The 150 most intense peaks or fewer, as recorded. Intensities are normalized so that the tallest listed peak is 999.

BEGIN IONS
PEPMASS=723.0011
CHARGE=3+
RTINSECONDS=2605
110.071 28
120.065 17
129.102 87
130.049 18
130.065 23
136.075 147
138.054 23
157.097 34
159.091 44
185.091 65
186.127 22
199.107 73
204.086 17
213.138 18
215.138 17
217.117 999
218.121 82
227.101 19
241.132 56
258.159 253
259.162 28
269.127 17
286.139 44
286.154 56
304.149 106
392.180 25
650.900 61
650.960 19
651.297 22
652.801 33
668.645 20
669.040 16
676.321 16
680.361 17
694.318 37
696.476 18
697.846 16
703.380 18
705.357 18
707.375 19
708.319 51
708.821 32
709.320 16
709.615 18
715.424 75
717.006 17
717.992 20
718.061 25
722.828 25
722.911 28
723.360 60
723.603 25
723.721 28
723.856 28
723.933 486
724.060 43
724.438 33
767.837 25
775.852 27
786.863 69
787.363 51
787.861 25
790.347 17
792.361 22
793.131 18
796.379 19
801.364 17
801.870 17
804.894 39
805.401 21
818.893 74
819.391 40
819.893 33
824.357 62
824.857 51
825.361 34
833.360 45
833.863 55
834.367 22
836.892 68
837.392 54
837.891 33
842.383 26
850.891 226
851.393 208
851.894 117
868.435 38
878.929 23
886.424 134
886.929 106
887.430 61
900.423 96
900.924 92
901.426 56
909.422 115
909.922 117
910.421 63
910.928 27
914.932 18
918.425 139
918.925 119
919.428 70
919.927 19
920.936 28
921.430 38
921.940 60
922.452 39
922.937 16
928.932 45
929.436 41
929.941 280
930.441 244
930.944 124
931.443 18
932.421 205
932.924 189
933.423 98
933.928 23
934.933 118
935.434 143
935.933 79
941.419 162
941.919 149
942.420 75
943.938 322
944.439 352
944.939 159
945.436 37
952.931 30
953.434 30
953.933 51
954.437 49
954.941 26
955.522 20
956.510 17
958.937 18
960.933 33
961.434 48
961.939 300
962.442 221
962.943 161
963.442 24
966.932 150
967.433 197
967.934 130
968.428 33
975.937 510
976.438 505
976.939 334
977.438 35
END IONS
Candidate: WVPERAESRAM(+15.99)ENQYSPT [probable]
Mods: oxidation on M11
Share of listed intensity explained: 47%
From protein: Complement component C1q receptor (CD93, Q9NPY3)
Residues: 630-647
Taxon: Homo sapiens
Observed mass: 2165.981 Da
Residues whose order the peaks leave open: W1-V2, P3-E7, S8-N13
Peaks accounted for: 120.07: y1, 136.08: imm(Y), 157.10: int. SP-CO, 159.09: imm(W), 185.09: int. SP, 199.11: y2-H2O, 217.12: y2, 218.12: y2 13C, 227.10: int. PE, 258.16: a2, 259.16: a2 13C, 286.14: y3-H2O, 286.15: b2, 304.15: y3, 786.86: b13++, 787.36: b13++ 13C, 787.86: b13++ 13C2, 842.38: b14-NH3++, 850.89: b14++, 851.39: b14++ 13C, 851.89: b14++ 13C2, 868.44: b7, 909.42: y16-CH4SO++, 909.92: y16-CH4SO++ 13C, 910.42: y16-CH4SO++ 13C2, 910.93: y16-CH4SO++ 13C3, 932.42: b15++, 932.92: b15++ 13C, 933.42: b15++ 13C2, 933.93: b15++ 13C3, 941.42: y16++, 941.92: y16++ 13C, 942.42: y16++ 13C2, 966.93: b16-H2O++, 967.43: b16-H2O++ 13C, 967.93: b16-H2O++ 13C2, 968.43: b16-H2O++ 13C3, 975.94: b16++, 976.44: b16++ 13C, 976.94: b16++ 13C2, 977.44: b16++ 13C3

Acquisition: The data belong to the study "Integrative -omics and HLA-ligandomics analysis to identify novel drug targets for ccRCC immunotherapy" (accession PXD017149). This sample is of Homo sapiens origin. The peptides under study were measured in the absence of a protease digestion step. For these measurements the instrument was LTQ Orbitrap and fragmentation was done by HCD.